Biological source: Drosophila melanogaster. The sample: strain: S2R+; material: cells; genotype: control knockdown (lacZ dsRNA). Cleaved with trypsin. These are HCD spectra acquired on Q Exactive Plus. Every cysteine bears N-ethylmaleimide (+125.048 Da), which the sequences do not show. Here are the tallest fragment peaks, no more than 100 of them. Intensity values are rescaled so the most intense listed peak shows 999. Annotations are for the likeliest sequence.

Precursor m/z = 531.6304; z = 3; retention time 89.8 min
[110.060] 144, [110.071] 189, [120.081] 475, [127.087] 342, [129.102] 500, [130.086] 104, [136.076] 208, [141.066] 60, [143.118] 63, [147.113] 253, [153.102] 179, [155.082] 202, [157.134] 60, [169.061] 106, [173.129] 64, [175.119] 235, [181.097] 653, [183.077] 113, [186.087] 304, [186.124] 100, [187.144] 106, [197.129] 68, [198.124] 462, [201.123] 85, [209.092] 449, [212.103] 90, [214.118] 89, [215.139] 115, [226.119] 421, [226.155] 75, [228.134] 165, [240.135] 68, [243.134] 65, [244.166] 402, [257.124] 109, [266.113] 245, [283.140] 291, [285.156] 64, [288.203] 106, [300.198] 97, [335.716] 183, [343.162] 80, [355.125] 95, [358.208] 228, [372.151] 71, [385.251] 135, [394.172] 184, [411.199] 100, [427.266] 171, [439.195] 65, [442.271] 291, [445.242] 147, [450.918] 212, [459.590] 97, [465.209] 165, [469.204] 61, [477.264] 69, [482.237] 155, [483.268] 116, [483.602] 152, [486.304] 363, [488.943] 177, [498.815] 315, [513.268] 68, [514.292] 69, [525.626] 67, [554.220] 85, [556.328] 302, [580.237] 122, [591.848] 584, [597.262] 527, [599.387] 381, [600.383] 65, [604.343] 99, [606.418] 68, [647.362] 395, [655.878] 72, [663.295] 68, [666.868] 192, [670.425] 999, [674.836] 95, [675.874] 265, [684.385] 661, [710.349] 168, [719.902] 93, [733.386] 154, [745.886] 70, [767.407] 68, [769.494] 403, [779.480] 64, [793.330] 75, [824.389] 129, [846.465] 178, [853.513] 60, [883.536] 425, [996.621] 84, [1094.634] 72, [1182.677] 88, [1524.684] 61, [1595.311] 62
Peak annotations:
147.113  y1 +K
244.166  y2 +P
358.208  y3 +N
486.304  y4 +K
599.387  y5 +I
300.198  y5^2+
670.425  y6 +A
335.716  y6^2+
769.494  y7 +V
385.251  y7^2+
883.536  y8 +N
442.271  y8^2+
996.621  y9 +I
498.815  y9^2+
556.328  y10^2+ +D
1182.677  y11 +A
591.848  y11^2+
655.878  y12^2+ +Q
684.385  y13^2+ +G
719.902  y14^2+ +A
155.082  b1 +[Delta:H(2)C(2)]-Q
226.119  b2 +A
283.140  b3 +G
411.199  b4 +Q
482.237  b5 +A
597.262  b6 +D
710.349  b7 +I
824.389  b8 +N
129.102  y1-18
130.086  y1-17
226.155  y2-18
647.362  y12-17^2+
675.874  y13-17^2+
209.092  b2-17
266.113  b3-17
394.172  b4-17
465.209  b5-17
580.237  b6-17
127.087  a1
198.124  a2
525.626  precursor-18^3+
186.087  internal GQ
186.124  internal NV-28
212.103  internal NP
214.118  internal NV
228.134  internal IN
257.124  internal AGQ
285.156  internal NVA
343.162  internal DIN
372.151  internal GQAD
427.266  internal AIKN
ID: [Delta:H(2)C(2)]-QAGQADINVAIKNPK
Confidence: very likely
Mods: an acetaldehyde adduct on the N-terminus
Monoisotopic mass: 1591.8682 Da
Error: +0.7 ppm
Matched intensity: 68%
Taxon: Drosophila melanogaster
Observed mass: 1591.869 Da